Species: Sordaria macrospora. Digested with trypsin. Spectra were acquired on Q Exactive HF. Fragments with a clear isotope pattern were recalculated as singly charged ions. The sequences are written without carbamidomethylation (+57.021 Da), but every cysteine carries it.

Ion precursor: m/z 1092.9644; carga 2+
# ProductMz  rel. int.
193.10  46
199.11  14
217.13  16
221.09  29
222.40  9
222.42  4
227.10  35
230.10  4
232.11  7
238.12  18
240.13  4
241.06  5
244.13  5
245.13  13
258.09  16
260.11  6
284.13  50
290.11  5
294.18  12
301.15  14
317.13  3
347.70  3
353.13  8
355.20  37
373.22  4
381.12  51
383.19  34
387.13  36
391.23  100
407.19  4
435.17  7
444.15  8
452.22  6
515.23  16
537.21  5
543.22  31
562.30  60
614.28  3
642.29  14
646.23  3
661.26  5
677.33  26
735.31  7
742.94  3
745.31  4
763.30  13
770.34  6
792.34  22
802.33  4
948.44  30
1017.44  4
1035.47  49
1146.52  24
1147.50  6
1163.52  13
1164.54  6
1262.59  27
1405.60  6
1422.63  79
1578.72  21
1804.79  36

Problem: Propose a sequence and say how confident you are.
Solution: GYCPEGVCVQSGVDDGNPFK
Match confidence: almost certain, 99%
Also possible: -

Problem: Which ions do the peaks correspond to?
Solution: 193.10 a2 | 199.11 int PE-CO | 217.13 int PF-CO | 221.09 b2 | 227.10 int PE | 232.11 int VC-CO | 244.13 int SGV | 245.13 int PF | 258.09 int CP | 260.11 int VC | 284.13 int PEG | 294.18 y2 | 317.13 int GVC | 353.13 a3 | 373.22 y3-H2O | 381.12 b3 | 383.19 int PEGV | 387.13 int CPE | 391.23 y3 | 444.15 int CPEG | 543.22 int PEGVC | 562.30 y5 | 642.29 int PEGVCV | 646.23 b6-H2O | 677.33 y6 | 735.31 a7 | 745.31 b7-H2O | 763.30 b7 | 792.34 y7 | 948.44 y9 | 1017.44 y10-H2O | 1035.47 y10 | 1146.52 y11-NH3 | 1163.52 y11 | 1262.59 y12 | 1405.60 y13-NH3 | 1422.63 y13 | 1578.72 y15 | 1804.79 y17

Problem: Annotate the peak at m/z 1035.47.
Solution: The peak at m/z 1035.47 is y10: the last 10 residues (SGVDDGNPFK), charge 1+.

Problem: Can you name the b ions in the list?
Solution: b2, b3 and b7.

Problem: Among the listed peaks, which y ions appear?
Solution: y2, y3, y5, y6, y7, y9, y10, y11, y12, y13, y15 and y17.